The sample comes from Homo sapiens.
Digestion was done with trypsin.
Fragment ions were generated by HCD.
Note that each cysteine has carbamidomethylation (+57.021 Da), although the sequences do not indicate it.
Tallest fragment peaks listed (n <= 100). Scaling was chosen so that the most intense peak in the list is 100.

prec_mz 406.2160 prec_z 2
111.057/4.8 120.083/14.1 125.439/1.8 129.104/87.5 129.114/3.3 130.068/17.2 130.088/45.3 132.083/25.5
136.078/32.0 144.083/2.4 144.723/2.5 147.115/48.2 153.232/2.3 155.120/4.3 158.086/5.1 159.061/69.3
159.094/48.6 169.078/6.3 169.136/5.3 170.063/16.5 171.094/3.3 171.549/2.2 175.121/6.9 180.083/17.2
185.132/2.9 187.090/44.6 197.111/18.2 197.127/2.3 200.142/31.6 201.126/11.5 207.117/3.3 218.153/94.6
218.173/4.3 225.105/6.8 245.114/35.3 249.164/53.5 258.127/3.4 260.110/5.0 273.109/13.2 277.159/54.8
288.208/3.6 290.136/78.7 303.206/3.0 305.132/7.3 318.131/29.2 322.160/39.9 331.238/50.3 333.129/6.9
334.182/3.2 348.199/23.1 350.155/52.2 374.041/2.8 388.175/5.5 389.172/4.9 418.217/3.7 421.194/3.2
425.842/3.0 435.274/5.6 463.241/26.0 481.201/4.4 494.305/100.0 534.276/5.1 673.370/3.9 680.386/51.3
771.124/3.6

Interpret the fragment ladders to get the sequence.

Precursor m/z 406.2160, charge 2+, neutral mass 810.417 Da.

y series, read from the C-terminus, starting from water plus a proton (19.018):
y1 147.115: +128.097 = K
y2 218.153: +71.038 = A
y3 331.238: +113.085 = L/I
y4 494.305: +163.067 = Y
y5 680.386: +186.081 = W
The whole peptide (MH+) lies 131.04 above the last y ion, matching M

b ladder (N-terminus first), start = proton (1.007):
b2 318.131: +317.124 = perhaps M + W (order unknown)
b3 481.201: +163.070 = Y
The whole peptide (MH+ - H2O) lies 312.21 above the last b ion, matching maybe R + R

Spectrum assigned to MWYLAK (calc. 810.410 Da). The mass differences alone cannot distinguish L from I.

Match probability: 99%
What each peak is:
147.12  y1 +K
218.15  y2 +A
331.24  y3 +L
494.31  y4 +Y
680.39  y5 +W
318.13  b2 +MW
481.20  b3 +Y
129.10  y1-H2O
130.09  y1-NH3
200.14  y2-H2O
201.13  y2-NH3
290.14  a2
185.13  internal LA
249.16  internal YL-CO
277.16  internal YL
322.16  internal WY-CO
348.20  internal YLA
350.16  internal WY
463.24  internal WYL
534.28  internal WYLA
136.08  Y immonium
159.09  W immonium